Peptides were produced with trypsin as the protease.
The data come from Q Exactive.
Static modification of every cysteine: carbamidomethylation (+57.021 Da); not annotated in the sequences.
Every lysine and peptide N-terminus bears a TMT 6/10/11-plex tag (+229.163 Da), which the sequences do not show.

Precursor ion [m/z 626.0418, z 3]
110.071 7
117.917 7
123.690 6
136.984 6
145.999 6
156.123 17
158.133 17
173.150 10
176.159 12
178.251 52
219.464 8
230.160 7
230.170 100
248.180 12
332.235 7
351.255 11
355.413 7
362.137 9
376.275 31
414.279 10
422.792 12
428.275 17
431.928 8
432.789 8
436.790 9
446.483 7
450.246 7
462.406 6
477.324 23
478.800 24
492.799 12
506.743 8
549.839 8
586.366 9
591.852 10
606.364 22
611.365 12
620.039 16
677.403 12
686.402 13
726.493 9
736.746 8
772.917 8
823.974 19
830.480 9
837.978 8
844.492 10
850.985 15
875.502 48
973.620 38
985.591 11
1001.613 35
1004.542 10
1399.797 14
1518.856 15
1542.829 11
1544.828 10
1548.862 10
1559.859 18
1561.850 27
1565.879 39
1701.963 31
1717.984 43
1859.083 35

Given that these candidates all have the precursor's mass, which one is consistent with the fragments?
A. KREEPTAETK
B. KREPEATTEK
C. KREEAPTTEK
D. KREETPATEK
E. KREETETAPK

Answer: A
The b and y ions that match come to 10 for A, 6 for B, 7 for C, 8 for D and 5 for E.

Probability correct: 99%
Ion assignments: y2-H2O²⁺ (230.160); intact tag (230.170); y1 (376.275); b3-NH3²⁺ (428.275); b3²⁺ (436.790); y2 (477.324); b4-NH3²⁺ (492.799); b5²⁺ (549.839); b6-NH3²⁺ (591.852); y3 (606.364); parent-H2O³⁺ (620.039); y4 (677.403); b2-NH3 (726.493); y6 (875.502); a4 (973.620); b4 (1001.613); y7 (1004.542); b8 (1399.797)